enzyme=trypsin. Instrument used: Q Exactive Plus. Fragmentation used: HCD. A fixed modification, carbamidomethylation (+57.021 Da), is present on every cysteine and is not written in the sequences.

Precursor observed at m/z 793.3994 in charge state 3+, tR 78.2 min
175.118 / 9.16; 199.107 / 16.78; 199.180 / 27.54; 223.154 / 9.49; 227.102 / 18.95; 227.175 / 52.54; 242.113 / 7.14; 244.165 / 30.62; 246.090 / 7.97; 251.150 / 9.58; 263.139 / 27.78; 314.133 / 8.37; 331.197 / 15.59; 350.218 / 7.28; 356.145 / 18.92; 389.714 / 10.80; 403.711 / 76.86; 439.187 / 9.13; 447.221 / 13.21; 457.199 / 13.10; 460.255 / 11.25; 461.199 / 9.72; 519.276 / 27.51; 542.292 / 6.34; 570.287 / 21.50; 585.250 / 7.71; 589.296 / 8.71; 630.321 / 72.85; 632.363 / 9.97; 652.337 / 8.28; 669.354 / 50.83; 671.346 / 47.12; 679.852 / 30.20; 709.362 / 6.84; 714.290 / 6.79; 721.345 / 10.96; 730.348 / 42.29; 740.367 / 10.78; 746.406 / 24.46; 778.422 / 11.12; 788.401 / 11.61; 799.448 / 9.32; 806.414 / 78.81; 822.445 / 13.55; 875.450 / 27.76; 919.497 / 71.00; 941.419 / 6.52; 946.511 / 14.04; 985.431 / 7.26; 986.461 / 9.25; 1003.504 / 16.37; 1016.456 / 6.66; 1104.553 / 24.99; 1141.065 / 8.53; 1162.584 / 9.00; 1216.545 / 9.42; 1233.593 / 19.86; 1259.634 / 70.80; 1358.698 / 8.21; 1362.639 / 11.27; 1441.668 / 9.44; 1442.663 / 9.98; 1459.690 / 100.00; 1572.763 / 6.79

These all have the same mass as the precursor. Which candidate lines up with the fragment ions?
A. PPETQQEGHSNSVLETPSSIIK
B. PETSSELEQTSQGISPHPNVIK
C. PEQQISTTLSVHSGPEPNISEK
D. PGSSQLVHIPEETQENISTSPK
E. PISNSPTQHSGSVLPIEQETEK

D, that is, PGSSQLVHIPEETQENISTSPK.

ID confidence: secure, 99%
Annotation:
| m/z | ion |
|---|---|
| 1459.690 | y13 |
| 806.414 | b8 |
| 403.711 | b8²⁺ |
| 919.497 | b9 |
| 669.354 | b7 |
| 730.348 | y13²⁺ |
| 244.165 | y2 |
| 875.450 | y8 |
| 519.276 | y5 |
| 1104.553 | y10 |
| 746.406 | y7 |
| 570.287 | b6 |
| 1233.593 | y11 |
| 227.102 | internal PE |
| 356.145 | internal PEE |
| 199.107 | internal PE-CO |
| 1003.504 | y9 |
| 331.197 | y3 |
| 457.199 | b5 |
| 788.401 | b8-H2O |
| 1362.639 | y12 |
| 460.255 | b9²⁺ |
| 778.422 | a8 |
| 721.345 | y13-H2O²⁺ |
| 1442.663 | y13-NH3 |
| 632.363 | y6 |
| 251.150 | internal HI |
| 223.154 | internal HI-CO |
| 1441.668 | y13-H2O |
| 1141.065 | y21²⁺ |
| 585.250 | internal PEETQ |
| 350.218 | internal LVH |
| 242.113 | b3 |
| 714.290 | internal PEETQE |
| 1572.763 | y14 |
| 542.292 | a6 |